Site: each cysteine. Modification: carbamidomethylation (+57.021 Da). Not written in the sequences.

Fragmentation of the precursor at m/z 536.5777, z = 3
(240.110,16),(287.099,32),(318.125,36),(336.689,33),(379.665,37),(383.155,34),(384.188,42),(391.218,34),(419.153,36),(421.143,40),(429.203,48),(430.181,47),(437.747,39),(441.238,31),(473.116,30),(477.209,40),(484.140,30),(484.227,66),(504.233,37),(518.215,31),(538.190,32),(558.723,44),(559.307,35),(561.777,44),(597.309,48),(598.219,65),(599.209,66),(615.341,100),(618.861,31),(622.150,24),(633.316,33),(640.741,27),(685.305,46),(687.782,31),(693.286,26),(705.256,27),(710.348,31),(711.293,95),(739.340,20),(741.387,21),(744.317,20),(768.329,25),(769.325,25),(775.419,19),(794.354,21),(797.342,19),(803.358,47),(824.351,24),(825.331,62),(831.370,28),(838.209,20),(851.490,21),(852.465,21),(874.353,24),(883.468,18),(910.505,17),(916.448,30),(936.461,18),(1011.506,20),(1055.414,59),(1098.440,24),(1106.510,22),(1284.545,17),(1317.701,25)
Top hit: HTDDELNWLDHGR (confidence 0.99)
Elemental formula: C68H98N22O24
Calculated mass: 1606.7124 Da
Error: -0.7 ppm
Share of listed intensity explained: 22%
Bond coverage: 6 of 12
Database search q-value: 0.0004
Protein match: Talin-1 (Tln1, P26039)
Measured neutral mass: 1606.711 Da
Order not shown by the fragments: H1-T2, D3-E5, D10-R13
Marked peaks: b6+ = 711.293; y4+ = 484.227; b5+ = 598.219; b7+ = 825.331; y5+ = 597.309; y11++ = 685.305; y9-NH3++ = 561.777; b6-H2O+ = 693.286; b9-H2O+ = 1106.510; a7+ = 797.342

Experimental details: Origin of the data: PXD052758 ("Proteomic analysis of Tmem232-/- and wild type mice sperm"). organism=Mus musculus. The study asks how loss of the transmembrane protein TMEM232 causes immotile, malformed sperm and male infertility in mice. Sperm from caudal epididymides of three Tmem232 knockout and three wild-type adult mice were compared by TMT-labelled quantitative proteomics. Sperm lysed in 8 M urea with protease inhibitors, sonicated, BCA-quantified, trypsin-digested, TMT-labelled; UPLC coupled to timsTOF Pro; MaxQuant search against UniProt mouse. Experimental condition: material: sperm from caudal epididymis; time: 8 weeks old; multiplexed genotypes: Tmem232 knockout and wild type. Peptides were produced with trypsin as the protease. The instrument was timsTOF Pro. Multiply charged fragments may be listed at their singly charged m/z, since the data were charge-deconvoluted.